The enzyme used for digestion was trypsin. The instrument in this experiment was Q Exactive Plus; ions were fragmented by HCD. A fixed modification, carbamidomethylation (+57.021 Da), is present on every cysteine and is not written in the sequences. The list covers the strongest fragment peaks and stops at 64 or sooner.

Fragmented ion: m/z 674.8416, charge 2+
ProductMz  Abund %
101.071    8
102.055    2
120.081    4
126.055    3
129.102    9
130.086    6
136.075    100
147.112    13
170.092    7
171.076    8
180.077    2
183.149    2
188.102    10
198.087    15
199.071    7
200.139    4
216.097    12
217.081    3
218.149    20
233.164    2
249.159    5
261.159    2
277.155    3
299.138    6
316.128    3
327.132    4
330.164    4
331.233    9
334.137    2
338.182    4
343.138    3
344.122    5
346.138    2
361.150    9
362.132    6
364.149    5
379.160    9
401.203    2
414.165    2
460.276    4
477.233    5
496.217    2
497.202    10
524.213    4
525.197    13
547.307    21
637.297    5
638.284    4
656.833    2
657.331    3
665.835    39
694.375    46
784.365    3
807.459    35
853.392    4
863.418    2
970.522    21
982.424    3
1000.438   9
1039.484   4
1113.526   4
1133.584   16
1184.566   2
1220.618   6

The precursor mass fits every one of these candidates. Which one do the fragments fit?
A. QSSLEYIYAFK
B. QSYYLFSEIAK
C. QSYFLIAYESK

B
Tally of matched b and y ions: 4 for A, 12 for B and 6 for C.

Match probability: 0.99
Annotated peaks:
136.075: Y immonium
694.375: y6
665.835: prec-H2O(2+)
807.459: y7
970.522: y8
547.307: y5
218.149: y2
1133.584: y9
198.087: b2-H2O
147.112: y1
525.197: b4-NH3
216.097: b2
188.102: a2
379.160: b3
331.233: y3
129.102: y1-H2O
1000.438: b8-H2O
361.150: b3-H2O
101.071: a1
199.071: b2-NH3
1220.618: y10
362.132: b3-NH3
130.086: y1-NH3
299.138: internal YY-CO
364.149: internal FSE
477.233: internal LFSE
249.159: internal YL-CO
637.297: b5-H2O
460.276: y4
524.213: b4-H2O
1113.526: b9-H2O
120.081: F immonium
327.132: internal YY
638.284: b5-NH3
200.139: y2-H2O
330.164: internal SEI
277.155: internal YL
784.365: b6-H2O
217.081: internal SE
346.138: internal FSE-H2O
261.159: internal LF
1184.566: b10-H2O
102.055: E immonium
401.203: internal SEIA
414.165: internal SYY
233.164: internal LF-CO